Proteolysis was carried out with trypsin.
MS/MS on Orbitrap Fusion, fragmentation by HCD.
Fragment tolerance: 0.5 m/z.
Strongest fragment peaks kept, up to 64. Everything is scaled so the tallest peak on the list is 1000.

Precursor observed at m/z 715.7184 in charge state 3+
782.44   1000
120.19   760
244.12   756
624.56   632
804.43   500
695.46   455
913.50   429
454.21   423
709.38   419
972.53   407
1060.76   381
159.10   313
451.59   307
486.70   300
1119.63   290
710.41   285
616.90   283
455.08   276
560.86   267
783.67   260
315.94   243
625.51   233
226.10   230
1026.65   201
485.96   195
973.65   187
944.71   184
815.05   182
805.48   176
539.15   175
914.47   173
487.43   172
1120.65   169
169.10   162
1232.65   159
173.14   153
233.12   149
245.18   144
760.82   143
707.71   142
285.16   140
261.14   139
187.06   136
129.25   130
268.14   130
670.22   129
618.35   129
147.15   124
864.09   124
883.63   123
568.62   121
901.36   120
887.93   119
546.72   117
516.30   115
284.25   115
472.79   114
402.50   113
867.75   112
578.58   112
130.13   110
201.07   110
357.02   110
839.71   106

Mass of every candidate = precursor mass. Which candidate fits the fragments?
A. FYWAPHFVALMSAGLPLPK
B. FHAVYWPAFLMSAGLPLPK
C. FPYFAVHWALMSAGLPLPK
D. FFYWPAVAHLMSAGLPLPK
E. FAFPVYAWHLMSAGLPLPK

Choose B, FHAVYWPAFLMSAGLPLPK. Matched b and y fragment ions: 14 for A, 22 for B, 16 for C, 13 for D and 14 for E.

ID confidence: very strong
Identified fragments: [(120.19, "immonium F"), (147.15, "y1+"), (159.10, "immonium W"), (244.12, "y2+"), (284.25, "y5++"), (285.16, "b2+"), (451.59, "b7++"), (454.21, "y4+"), (486.70, "b8++"), (616.90, "b10++"), (618.35, "b5+"), (624.56, "y6+"), (625.51, "y6+ isotope"), (695.46, "y7+"), (782.44, "y8+"), (804.43, "b6+"), (805.48, "b6+ isotope"), (901.36, "b7+"), (913.50, "y9+"), (914.47, "y9+ isotope"), (972.53, "b8+"), (973.65, "b8+ isotope"), (1026.65, "y10+"), (1119.63, "b9+"), (1120.65, "b9+ isotope"), (1232.65, "b10+")]